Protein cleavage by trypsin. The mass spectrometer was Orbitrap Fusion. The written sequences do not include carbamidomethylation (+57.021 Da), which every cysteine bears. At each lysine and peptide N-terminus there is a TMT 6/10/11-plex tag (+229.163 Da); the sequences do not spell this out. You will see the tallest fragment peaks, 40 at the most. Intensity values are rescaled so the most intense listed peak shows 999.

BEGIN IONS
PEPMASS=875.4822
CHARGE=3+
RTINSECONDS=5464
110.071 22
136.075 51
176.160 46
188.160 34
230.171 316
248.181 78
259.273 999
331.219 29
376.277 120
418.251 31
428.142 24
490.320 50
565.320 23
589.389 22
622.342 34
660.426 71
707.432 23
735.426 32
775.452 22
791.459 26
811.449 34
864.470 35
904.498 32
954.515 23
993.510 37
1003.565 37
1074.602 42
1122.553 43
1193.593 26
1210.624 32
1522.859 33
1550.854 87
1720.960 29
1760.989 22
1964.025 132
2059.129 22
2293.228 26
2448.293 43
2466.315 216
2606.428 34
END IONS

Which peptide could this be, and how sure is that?
#1 TSFGLEEEAKAVEDAVNK (secure, 99%)

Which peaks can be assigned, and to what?
230.171 = intact tag | 331.219 = b1 | 376.277 = y1 | 418.251 = b2 | 490.320 = y2 | 565.320 = b3 | 589.389 = y3 | 622.342 = b4 | 660.426 = y4 | 707.432 = y9-18^2 | 735.426 = b5 | 775.452 = y5 | 811.449 = b11^2 | 864.470 = b6 | 904.498 = y6 | 993.510 = b7 | 1003.565 = y7 | 1074.602 = y8 | 1122.553 = b8 | 1193.593 = b9 | 1522.859 = a10 | 1550.854 = b10 | 1720.960 = b12 | 1760.989 = y12

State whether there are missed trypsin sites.
Missed cleavage count: 1; located after K10.

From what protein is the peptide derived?
3-isopropylmalate dehydrogenase (leuB, P05645), residues 308 to 325.

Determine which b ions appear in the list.
b1, b2, b3, b4, b5, b6, b7, b8, b9, b10, b11 and b12.

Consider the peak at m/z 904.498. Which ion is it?
At m/z 904.498: y6, corresponding to the last 6 residues (EDAVNK), charge 1+.